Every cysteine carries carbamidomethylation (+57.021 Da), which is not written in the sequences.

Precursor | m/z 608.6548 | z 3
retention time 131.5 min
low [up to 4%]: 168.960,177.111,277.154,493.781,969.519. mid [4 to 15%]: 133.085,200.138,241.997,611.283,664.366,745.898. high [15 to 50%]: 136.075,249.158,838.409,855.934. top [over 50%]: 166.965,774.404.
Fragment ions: 493.781 y8 2+, 664.366 y11 2+ +NNL, 745.898 y12 2+ +Y, 774.404 y13 2+ +G, 855.934 y14 2+ +Y, 277.154 b2 +LY, 611.283 b5 +GYN, 838.409 b7 +NL, 969.519 y8-NH3, 249.158 a2, 136.075 imm(Y)
Top hit: LYGYNNLPVRYPQAR
How sure: fairly high, 90%
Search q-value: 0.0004
Taxon: Pseudomonas putida

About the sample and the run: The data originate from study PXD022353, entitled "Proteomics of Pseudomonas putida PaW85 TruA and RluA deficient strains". The material is from Pseudomonas putida KT2440. Experimental condition: strain: PaW85 (KT2440 isogenic); material: whole cells; genotype: wild type; medium: M9 glucose + casamino acids; time: mid-log phase. Peptides were produced with trypsin as the protease. The data come from LTQ Orbitrap XL.